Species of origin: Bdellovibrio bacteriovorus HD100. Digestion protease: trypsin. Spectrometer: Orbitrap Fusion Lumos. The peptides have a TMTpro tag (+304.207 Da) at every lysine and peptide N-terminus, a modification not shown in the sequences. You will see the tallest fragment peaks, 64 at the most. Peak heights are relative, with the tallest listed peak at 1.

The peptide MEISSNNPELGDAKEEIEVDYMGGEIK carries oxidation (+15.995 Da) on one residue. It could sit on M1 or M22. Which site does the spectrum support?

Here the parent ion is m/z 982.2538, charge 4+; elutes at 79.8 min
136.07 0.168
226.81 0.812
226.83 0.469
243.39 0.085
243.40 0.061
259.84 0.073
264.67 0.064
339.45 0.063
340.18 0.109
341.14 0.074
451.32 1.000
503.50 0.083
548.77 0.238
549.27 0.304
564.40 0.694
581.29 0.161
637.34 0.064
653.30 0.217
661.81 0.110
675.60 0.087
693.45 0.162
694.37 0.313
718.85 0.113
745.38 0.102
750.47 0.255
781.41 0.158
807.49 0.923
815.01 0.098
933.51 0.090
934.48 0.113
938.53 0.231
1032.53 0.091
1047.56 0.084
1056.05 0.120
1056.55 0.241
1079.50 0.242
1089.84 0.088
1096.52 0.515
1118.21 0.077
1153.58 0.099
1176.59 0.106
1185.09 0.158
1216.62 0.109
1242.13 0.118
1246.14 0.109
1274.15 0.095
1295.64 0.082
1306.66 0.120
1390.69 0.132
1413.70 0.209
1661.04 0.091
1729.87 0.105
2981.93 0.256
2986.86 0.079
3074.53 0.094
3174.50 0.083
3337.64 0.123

Modified at M1: M[Oxidation]EISSNNPELGDAKEEIEVDYMGGEIK. M1 accounts for b3 at 694.37, y6 at 938.53 and b7 at 1096.52, which M22 cannot do.

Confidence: 0.99
Annotated peaks: y1 (451.32), y2 (564.40), y3 (693.45), y4 (750.47), y5 (807.49), y6 (938.53), y8 (1216.62), y17 2+ (1246.14), b2 (581.29), b3 (694.37), b4 (781.41), b7 (1096.52), b14 2+ (1056.05), b16 2+ (1185.09), b7-CH4SO (1032.53), b7-NH3 (1079.50), int. PEL (340.18), int. NPE (341.14), immonium Y (136.07), b14 2+ M+1 (1056.55)